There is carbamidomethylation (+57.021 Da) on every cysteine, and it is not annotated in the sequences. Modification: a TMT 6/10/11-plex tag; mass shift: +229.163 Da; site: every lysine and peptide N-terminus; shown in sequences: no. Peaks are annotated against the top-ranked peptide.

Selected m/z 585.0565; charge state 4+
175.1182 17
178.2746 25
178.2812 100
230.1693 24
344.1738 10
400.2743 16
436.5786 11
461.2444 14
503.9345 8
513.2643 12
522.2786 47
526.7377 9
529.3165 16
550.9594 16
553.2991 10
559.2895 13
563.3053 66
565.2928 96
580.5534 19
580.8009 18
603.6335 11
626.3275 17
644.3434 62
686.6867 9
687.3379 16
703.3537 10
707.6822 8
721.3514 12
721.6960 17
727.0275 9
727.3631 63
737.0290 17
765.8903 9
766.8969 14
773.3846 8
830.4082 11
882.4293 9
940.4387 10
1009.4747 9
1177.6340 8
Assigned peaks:
175.12,y1
230.17,whole tag
344.17,y6^2
400.27,b2
461.24,y4
522.28,y12^3
529.32,b3
565.29,y13^3
580.55,prec-18^4
580.80,prec-17^4
603.63,y14^3
626.33,b4-18
644.34,b4
687.34,y6
773.38,b5
830.41,b6
Peptide: AVEDEGAEQKIPEATNR + a sodium ion in place of a proton (+21.982 Da) (site open) (0.90)
Observed mass: 2336.197 Da

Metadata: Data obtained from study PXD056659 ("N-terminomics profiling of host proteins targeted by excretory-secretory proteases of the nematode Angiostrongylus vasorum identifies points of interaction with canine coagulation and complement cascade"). The study's record names Canis lupus familiaris and Angiostrongylus vasorum. The sample: material: serum; health: healthy; tmt channels: Angiostrongylus vasorum ESP-treated and PBS control, 5 dogs each; extract: post-polymer N-terminal peptides (TAILS). The enzyme used for digestion was trypsin. Fragmentation: HCD; instrument: Orbitrap Fusion Lumos.